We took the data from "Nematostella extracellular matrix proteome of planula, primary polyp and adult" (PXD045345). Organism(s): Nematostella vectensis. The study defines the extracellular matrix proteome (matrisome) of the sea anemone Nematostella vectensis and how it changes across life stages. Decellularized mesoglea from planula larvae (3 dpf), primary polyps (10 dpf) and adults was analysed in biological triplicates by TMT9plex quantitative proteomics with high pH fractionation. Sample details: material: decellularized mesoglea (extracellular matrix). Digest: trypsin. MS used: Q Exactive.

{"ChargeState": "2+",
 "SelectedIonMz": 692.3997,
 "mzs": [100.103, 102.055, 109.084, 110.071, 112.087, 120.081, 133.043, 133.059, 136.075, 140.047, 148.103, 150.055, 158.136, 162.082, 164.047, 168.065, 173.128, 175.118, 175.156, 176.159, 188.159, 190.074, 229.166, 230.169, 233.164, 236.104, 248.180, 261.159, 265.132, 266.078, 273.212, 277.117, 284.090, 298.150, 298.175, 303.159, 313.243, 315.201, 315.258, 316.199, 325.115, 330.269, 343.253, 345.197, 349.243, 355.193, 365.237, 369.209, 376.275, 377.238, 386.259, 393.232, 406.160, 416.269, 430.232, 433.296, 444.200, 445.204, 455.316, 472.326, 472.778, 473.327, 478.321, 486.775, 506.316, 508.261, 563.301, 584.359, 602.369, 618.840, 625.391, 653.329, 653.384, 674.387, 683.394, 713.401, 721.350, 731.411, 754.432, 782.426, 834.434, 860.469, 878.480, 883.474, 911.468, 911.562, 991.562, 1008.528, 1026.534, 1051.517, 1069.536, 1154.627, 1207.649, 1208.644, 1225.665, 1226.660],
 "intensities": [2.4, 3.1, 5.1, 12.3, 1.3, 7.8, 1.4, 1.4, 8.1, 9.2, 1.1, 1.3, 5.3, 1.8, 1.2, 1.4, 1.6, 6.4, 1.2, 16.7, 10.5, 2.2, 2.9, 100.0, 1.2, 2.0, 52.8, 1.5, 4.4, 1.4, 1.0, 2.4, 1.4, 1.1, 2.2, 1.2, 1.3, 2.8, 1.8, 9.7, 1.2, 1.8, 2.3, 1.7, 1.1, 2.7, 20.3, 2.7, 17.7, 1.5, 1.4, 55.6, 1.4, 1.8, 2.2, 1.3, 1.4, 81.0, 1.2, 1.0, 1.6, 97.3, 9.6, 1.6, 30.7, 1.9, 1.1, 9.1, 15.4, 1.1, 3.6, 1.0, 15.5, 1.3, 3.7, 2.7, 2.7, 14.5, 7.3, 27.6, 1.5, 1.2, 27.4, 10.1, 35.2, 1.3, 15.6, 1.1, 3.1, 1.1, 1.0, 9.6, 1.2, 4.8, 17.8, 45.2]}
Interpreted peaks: {"102.06": "E immonium", "120.08": "F immonium", "136.08": "Y immonium", "230.17": "whole tag", "233.16": "internal-IF-CO", "261.16": "internal-IF", "277.12": "internal-FE", "365.24": "a1", "376.28": "y1", "393.23": "b1", "406.16": "internal-FEE", "455.32": "y2-H2O", "473.33": "y2", "478.32": "a2", "506.32": "b2", "584.36": "y3-H2O", "602.37": "y3", "625.39": "a3", "653.38": "b3", "683.39": "parent-H2O 2+", "713.40": "y4-H2O", "731.41": "y4", "754.43": "a4", "782.43": "b4", "860.47": "y5-H2O", "878.48": "y5", "883.47": "a5", "911.47": "b5", "991.56": "y6", "1008.53": "b6"}
Sequences that fit:
1. [TMT6plex]-YIFEEPK[TMT6plex] (confidence 99%)
Elemental formula: C61[13C]8H104N10[15N]2O17
Share of listed intensity explained: 59%
Bond coverage: 6 of 6
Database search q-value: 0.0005
Protein match: Ubiquitin carboxyl-terminal hydrolase 47 C-terminal domain-containing protein (NEMVEDRAFT_v1g223984, A7T8Z5)
Neutral mass: 1382.785 Da
Order not fixed by the main ion series: none